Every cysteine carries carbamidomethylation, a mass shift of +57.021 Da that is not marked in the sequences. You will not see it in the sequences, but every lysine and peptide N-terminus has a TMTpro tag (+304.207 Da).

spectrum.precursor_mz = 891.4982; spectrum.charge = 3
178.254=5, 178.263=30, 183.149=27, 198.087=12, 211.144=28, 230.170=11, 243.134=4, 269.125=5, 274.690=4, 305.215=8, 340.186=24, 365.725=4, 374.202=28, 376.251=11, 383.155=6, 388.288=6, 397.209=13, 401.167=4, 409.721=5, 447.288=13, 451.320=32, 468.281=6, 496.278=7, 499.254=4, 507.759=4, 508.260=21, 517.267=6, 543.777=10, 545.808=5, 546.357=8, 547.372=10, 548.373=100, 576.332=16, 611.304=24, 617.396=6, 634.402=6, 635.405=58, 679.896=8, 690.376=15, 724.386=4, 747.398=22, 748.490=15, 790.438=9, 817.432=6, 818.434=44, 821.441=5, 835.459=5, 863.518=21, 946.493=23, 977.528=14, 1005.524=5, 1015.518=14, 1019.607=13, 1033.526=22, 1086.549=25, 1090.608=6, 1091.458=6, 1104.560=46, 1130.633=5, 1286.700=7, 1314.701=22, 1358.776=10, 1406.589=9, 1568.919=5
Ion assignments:
* 451.320 = y1+
* 548.373 = y2+
* 274.690 = y2++
* 635.405 = y3+
* 748.490 = y4+
* 863.518 = y5+
* 1019.607 = y7+
* 1358.776 = y10+
* 679.896 = y10++
* 1568.919 = y12+
* 376.251 = b1+
* 447.288 = b2+
* 576.332 = b3+
* 690.376 = b4+
* 747.398 = b5+
* 818.434 = b6+
* 946.493 = b7+
* 1033.526 = b8+
* 1104.560 = b9+
* 1314.701 = b11+
* 617.396 = y3-H2O+
* 1130.633 = y8-H2O+
* 1015.518 = b8-H2O+
* 1086.549 = b9-H2O+
* 790.438 = a6+
* 1005.524 = a8+
* 1286.700 = a11+
* 183.149 = internal PL-CO
* 211.144 = internal PL
* 243.134 = internal LE
* 340.186 = internal PLE
* 397.209 = internal PLEG
* 401.167 = internal EGVD
* 496.278 = internal PLEGV
* 611.304 = internal PLEGVD
* 305.215 = cleaved tag
Potential peptides:
* AAENGAQSAPLPLEGVDISPK: 0.99
Formula: C105[13C]14H196N26[15N]4O38
Mass error: +1.9 ppm
Matched intensity: 74%
Cleavages seen: 16 of 20
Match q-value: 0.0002
Protein: Peptidyl-prolyl cis-trans isomerase FKBP4 (Fkbp4, P30416)
Protein positions: 8-28
Organism: Mus musculus
Precursor neutral mass: 2671.473 Da

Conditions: In terms of species, the sample is from Mus musculus. Experimental condition: material: heart. Protein digestion was performed with trypsin. Fragmentation: HCD; instrument: Orbitrap Fusion Lumos.